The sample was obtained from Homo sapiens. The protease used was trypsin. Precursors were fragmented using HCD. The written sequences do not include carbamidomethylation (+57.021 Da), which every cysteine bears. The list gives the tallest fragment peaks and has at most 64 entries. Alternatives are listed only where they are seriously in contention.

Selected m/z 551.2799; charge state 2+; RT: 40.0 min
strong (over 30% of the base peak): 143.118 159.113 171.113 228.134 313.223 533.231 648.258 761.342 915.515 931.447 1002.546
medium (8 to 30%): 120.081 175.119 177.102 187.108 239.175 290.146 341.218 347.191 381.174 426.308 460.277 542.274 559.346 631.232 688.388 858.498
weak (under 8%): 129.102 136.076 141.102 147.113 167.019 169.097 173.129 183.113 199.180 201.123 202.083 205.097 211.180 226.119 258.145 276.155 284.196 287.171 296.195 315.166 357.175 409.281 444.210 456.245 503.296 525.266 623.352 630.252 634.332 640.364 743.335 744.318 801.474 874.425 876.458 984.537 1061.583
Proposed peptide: GLGLLDNEDR (confidence 0.99)
Formula: C45H76N14O18
Error: -0.9 ppm
Intensity explained: 56%
Protein: Histidine ammonia-lyase (HAL, P42357)
Residues: 60-69
Protein's organism: Homo sapiens
Precursor neutral mass: 1100.545 Da
Residues whose order the peaks leave open: G1-L2, N7-E8
Peak assignments:
ion	m/z
a2	143.118
b2	171.113
y1	175.119
b3	228.134
internal-LGL	284.196
y2	290.146
a4	313.223
b4	341.218
y6^2	381.174
internal-LLDN	456.245
y4	533.231
precursor-H2O^2	542.274
y5-H2O	630.252
y5-NH3	631.232
y5	648.258
y6-H2O	743.335
y6-NH3	744.318
y6	761.342
y7	874.425
y8	931.447